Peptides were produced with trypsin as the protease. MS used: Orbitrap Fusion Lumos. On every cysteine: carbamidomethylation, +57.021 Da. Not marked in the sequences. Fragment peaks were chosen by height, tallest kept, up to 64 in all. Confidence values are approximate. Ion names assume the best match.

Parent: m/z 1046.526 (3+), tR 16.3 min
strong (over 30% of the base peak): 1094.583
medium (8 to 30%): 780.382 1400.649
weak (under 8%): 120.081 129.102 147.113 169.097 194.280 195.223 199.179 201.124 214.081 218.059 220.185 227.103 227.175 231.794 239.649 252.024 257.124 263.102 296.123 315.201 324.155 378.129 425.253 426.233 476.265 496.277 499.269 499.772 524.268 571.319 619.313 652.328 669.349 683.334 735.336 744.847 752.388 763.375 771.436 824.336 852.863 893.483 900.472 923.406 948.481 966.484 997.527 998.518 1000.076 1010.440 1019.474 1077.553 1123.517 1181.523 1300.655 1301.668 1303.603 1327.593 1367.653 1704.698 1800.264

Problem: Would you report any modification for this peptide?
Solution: No.

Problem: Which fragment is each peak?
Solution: 147.113 y1, 315.201 y3, 571.319 y5, 771.436 y7, 900.472 y8, 997.527 y9, 499.269 y9(2+), 1094.583 y10, 218.059 b2, 824.336 b8, 923.406 b9, 1010.440 b10, 1123.517 b11, 1327.593 b13, 852.863 b16(2+), 129.102 y1-18, 201.124 y2-17, 425.253 y4-18, 426.233 y4-17, 1077.553 y10-17, 169.097 int PA, 199.179 int IL-28, 227.103 int PE, 227.175 int IL, 257.124 int QQ, 263.102 int FD, 324.155 int PPE, 378.129 int FDD, 524.268 int PPESL, 652.328 int PPESLQ, 683.334 int PESLQQ, 120.081 immonium F, 499.772 y9(2+) isotope

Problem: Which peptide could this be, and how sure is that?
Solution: GCSPEGVHVSLGFFDDILIPPESLQQPAK
Conf.: 0.99

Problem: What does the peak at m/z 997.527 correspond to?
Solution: m/z 997.527 is due to y9, that is, the last 9 residues (PESLQQPAK), charge 1+.

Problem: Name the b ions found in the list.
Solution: b2, b8, b9, b10, b11, b13 and b16.

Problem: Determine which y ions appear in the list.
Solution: y1, y3, y5, y7, y8, y9 and y10.

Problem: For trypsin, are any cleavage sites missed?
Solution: No, none.